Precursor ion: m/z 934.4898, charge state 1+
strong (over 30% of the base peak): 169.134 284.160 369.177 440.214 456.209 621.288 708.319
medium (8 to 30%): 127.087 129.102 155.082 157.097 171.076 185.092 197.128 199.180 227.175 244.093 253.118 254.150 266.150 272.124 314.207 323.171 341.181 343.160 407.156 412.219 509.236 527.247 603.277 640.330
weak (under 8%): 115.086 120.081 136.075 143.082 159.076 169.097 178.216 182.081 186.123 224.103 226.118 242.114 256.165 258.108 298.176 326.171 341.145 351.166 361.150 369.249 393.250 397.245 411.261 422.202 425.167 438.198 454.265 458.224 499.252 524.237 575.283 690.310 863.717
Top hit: IISPVGDAY
Estimated confidence: high
Chemical formula: C43H67N9O14; Precursor mass error: +1.9 ppm; Explained intensity: 54%; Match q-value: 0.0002; From protein: Nicotinamide/nicotinic acid mononucleotide adenylyltransferase 1 (NMNAT1, Q9HAN9); Taxon: Homo sapiens
Fragment matches:
136.075  Imm-Y
182.081  y1
199.180  a2
227.175  b2
244.093  internal-GDA
253.118  y2
254.150  internal-PVG
266.150  internal-SPV-H2O
272.124  internal-VGD
284.160  internal-SPV
298.176  internal-ISP
314.207  b3
341.181  internal-SPVG
343.160  internal-VGDA
369.177  internal-PVGD
393.250  b4-H2O
397.245  internal-ISPV
407.156  y4-H2O
411.261  b4
425.167  y4
440.214  internal-PVGDA
524.237  y5
603.277  y6-H2O
621.288  y6
690.310  y7-H2O
708.319  y7

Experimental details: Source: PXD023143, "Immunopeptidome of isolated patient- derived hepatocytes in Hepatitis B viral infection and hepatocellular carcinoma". Origin (species): Homo sapiens. Conditions of this sample: extract: HLA-I bound peptides (immunoprecipitation). The analysis was done without digesting the sample with a protease. Mass spectrometer Orbitrap Fusion Lumos, fragmentation HCD.